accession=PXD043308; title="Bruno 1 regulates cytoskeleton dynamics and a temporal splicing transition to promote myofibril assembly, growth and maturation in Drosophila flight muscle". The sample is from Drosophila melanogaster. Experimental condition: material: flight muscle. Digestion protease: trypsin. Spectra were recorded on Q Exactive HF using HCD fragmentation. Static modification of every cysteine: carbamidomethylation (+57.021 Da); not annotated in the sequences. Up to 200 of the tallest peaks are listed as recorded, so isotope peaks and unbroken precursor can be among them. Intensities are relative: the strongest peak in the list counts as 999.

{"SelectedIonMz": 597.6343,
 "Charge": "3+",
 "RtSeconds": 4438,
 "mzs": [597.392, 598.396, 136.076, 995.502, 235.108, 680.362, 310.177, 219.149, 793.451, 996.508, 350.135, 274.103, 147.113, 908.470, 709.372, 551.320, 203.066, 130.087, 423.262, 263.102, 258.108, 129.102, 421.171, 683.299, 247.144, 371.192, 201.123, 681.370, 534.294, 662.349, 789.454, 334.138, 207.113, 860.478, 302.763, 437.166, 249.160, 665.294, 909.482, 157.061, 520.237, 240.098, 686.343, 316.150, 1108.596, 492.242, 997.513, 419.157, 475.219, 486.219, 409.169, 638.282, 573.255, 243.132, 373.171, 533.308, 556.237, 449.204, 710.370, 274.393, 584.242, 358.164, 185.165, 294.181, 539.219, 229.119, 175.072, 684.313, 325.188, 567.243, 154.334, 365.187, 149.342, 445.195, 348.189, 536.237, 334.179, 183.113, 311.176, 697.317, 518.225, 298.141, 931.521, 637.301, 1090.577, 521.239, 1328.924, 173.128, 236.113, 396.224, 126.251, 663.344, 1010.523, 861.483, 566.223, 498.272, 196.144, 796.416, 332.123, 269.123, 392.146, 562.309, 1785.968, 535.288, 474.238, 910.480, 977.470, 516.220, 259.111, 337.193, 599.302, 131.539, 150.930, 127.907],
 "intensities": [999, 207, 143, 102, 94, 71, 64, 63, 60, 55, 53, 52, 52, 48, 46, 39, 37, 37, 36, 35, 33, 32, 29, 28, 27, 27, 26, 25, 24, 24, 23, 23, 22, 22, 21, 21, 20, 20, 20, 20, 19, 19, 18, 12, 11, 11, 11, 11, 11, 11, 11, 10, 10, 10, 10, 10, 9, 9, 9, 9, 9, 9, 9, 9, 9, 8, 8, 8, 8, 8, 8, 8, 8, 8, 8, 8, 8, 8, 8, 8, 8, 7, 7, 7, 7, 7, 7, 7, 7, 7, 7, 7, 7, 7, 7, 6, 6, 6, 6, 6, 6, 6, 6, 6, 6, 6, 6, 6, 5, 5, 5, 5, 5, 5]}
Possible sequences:
#1 VFSDAYLSDLEQLYK: 0.99
Calculated mass: 1789.8774 Da; Bond coverage: 13 of 14; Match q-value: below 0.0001; Precursor neutral mass: 1789.881 Da; Order not shown by the fragments: V1-F2
Assignments:
- 136.076: immonium Y
- 995.502: y8
- 235.108: internal-FS
- 680.362: y5
- 310.177: y2
- 219.149: a2
- 793.451: y6
- 996.508: y8 isotope
- 350.135: internal-FSD
- 274.103: internal-SDA
- 147.113: y1
- 908.470: y7
- 551.320: y4
- 203.066: internal-SD
- 130.087: y1-NH3
- 423.262: y3
- 258.108: internal-EQ
- 129.102: y1-H2O
- 421.171: internal-FSDA
- 683.299: b6
- 247.144: b2
- 371.192: internal-LEQ
- 201.123: internal-LS
- 681.370: y5 isotope
- 534.294: y4-NH3
- 662.349: y5-H2O
- 207.113: internal-FS-CO
- 437.166: internal-SDAY
- 665.294: b6-H2O
- 909.482: y7 isotope
- 520.237: b5
- 240.098: internal-EQ-H2O
- 316.150: internal-LSD
- 1108.596: y9
- 492.242: a5
- 997.513: y8 2nd isotope
- 486.219: internal-DLEQ
- 243.132: internal-LE
- 533.308: y4-H2O
- 449.204: b4
- 358.164: internal-DLE
- 229.119: internal-DL
- 175.072: internal-SD-CO
- 445.195: internal-SDLE
- 348.189: internal-AYL
- 334.179: b3
- 183.113: internal-LS-H2O
- 298.141: internal-LSD-H2O
- 1090.577: y9-H2O
- 521.239: b5 isotope
- 173.128: internal-LS-CO
- 236.113: internal-FS isotope
- 663.344: y5-NH3
- 332.123: internal-FSD-H2O
- 910.480: y7 2nd isotope
- 259.111: internal-EQ isotope